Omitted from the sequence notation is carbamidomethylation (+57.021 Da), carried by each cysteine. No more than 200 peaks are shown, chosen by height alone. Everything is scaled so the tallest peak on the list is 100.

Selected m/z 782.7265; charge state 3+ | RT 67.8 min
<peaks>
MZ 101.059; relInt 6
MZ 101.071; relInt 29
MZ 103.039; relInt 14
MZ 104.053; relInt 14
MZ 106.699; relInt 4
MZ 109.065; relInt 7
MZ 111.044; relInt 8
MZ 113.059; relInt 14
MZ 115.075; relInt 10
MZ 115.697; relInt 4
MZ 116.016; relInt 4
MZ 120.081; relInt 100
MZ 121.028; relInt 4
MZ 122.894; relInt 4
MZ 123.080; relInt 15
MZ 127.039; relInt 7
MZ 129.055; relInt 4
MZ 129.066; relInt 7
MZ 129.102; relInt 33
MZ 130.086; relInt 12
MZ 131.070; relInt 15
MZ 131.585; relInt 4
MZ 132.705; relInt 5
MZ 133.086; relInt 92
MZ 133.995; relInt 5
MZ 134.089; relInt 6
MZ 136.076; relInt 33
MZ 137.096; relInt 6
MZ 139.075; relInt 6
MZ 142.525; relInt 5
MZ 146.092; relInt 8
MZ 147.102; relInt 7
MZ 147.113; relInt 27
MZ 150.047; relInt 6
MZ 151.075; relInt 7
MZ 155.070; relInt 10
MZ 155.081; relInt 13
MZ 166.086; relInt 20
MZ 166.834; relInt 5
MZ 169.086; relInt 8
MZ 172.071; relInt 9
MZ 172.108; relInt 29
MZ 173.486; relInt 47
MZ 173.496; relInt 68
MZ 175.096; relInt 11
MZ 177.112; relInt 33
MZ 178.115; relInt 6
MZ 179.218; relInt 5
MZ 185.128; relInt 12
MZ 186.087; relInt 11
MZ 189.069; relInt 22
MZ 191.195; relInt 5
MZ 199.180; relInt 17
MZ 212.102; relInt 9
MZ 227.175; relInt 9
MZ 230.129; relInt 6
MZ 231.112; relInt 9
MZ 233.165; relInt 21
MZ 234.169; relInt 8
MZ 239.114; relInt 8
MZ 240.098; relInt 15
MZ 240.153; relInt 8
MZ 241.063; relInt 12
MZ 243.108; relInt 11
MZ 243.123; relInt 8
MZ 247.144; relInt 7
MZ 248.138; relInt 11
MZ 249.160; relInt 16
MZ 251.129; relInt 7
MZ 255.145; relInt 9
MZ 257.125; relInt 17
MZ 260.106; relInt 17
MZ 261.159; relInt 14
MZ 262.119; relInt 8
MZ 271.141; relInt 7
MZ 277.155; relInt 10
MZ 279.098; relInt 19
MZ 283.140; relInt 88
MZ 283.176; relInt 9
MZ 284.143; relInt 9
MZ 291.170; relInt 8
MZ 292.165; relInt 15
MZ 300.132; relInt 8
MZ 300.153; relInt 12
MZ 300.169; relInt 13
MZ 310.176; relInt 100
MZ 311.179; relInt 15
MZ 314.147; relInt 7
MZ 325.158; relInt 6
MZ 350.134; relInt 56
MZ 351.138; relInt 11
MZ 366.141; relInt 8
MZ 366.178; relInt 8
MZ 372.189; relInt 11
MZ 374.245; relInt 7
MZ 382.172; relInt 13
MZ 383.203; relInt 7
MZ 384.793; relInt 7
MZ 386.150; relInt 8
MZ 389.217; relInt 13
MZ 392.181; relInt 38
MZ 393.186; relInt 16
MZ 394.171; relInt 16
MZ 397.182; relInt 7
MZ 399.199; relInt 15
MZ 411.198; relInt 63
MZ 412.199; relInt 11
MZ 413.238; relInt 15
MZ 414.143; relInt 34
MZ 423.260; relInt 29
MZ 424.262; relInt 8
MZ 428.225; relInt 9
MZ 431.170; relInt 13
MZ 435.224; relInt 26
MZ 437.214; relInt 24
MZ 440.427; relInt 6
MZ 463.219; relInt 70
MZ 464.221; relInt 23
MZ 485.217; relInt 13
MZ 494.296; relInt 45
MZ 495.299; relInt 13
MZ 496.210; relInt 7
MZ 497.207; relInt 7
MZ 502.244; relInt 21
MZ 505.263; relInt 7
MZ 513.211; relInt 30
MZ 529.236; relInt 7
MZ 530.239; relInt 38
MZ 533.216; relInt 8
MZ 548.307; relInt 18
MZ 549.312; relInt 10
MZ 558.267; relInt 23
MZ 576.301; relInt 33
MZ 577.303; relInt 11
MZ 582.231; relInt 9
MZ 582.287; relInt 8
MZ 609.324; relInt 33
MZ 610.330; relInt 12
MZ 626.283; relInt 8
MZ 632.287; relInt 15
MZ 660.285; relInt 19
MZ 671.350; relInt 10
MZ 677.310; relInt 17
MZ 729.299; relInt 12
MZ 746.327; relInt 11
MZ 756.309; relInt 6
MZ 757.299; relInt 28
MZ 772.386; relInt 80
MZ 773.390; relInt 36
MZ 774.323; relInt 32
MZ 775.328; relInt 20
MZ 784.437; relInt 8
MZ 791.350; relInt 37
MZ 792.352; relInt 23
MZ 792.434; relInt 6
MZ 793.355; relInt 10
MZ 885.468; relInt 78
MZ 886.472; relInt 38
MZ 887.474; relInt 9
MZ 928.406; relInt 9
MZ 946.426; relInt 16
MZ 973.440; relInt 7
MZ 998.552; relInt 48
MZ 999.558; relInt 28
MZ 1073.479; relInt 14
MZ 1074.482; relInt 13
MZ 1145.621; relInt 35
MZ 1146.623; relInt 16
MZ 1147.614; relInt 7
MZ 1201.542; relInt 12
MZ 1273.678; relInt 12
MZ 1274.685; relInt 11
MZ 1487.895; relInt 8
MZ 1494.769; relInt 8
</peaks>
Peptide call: MGAGNVFNPGQQFILYDAIYK, near certain
Mods: none
Elemental formula: C109H160N26O30S
Monoisotopic mass: 2345.1514 Da
Precursor error: +2.7 ppm
Bond coverage: 16 of 20
Order taken from the database: M1-G2, G4-N5, P9-Q11
Assignments: y1 at 147.11; y2 at 310.18; y3 at 423.26; y4 at 494.30; y5 at 609.32; y6 at 772.39; y7 at 885.47; y8 at 998.55; y9 at 1145.62; y10 at 1273.68; b2 at 189.07; b3 at 260.11; b5 at 431.17; b6 at 530.24; b7 at 677.31; b8 at 791.35; b11 at 1073.48; b12 at 1201.54; y1-H2O at 129.10; y1-NH3 at 130.09; y2-H2O at 292.17; b5-NH3 at 414.14; b6-NH3 at 513.21; b7-NH3 at 660.29; b8-NH3 at 774.32; a6 at 502.24; int GAG at 186.09; int AGN at 243.11; int GNV at 271.14; int PGQ at 283.14; int GAGN at 300.13; int DAI at 300.15; int GQQ at 314.15; int YDA at 350.13; int FIL at 374.25; int QFI at 389.22; int LYD at 392.18; int NPGQ at 397.18; int PGQQ at 411.20; int LYDA at 463.22; int ILYD at 505.26; int PGQQF at 558.27; int PGQQFI at 671.35; immonium Q at 101.07; immonium M at 104.05; immonium F at 120.08; immonium Y at 136.08; int PGQ isotope at 284.14; y2 isotope at 311.18; int YDA isotope at 351.14; int LYD isotope at 393.19; int PGQQ isotope at 412.20; y3 isotope at 424.26; int LYDA isotope at 464.22; y4 isotope at 495.30; y5 isotope at 610.33; y6 isotope at 773.39; b8-NH3 isotope at 775.33; b8 isotope at 792.35; b8 2nd isotope at 793.36; y7 isotope at 886.47; y7 2nd isotope at 887.47; y8 isotope at 999.56; b11 isotope at 1074.48; y9 isotope at 1146.62; y10 isotope at 1274.69

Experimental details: enzyme=trypsin. Instrument = Orbitrap Fusion; fragmentation = HCD.